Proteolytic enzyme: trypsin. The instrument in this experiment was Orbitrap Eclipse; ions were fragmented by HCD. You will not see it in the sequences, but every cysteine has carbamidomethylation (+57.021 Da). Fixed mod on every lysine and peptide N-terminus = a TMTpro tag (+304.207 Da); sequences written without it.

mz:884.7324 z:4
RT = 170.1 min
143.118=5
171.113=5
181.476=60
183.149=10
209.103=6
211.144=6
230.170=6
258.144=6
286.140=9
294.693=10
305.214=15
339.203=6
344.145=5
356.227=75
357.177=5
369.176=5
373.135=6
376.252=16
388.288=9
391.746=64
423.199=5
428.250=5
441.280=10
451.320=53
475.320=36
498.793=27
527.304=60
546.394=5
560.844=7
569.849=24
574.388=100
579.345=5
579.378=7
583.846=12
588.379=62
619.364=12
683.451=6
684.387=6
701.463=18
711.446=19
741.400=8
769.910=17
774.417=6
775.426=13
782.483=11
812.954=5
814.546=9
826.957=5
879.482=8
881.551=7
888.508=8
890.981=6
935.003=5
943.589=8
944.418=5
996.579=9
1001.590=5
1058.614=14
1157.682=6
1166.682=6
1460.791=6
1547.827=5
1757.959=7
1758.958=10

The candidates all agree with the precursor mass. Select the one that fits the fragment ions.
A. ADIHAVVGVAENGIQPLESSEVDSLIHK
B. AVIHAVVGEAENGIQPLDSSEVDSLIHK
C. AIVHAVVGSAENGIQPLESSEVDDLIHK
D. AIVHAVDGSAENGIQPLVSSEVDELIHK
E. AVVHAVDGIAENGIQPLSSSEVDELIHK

Candidate E, AVVHAVDGIAENGIQPLSSSEVDELIHK. The number of matched b and y ions is 13 for A, 7 for B, 7 for C, 11 for D and 29 for E.

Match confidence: very strong
Interpreted peaks: 143.118 int(AV-28), 171.113 int(AV), 183.149 int(PL-28), 209.103 int(HA), 211.144 int(PL), 286.140 int(AVD), 294.693 y2^2, 305.214 intact tag, 339.203 int(IQP), 344.145 int(EVD), 356.227 b4^2, 357.177 int(DGIA), 376.252 b1, 391.746 b5^2, 423.199 int(HAVD), 441.280 b6^2, 451.320 y1, 475.320 b2, 498.793 b7^2, 527.304 b8^2, 546.394 a3, 574.388 b3, 579.345 y7^2, 583.846 b9^2, 588.379 y2, 619.364 b10^2, 683.451 y3-18, 701.463 y3, 711.446 b4, 774.417 y11^2, 782.483 b5, 814.546 y4, 879.482 y13^2, 881.551 b6, 935.003 y14-17^2, 943.589 y5, 996.579 b7, 1058.614 y6, 1157.682 y7, 1166.682 b9, 1460.791 y10, 1547.827 y11, 1757.959 y13, 1758.958 y13+i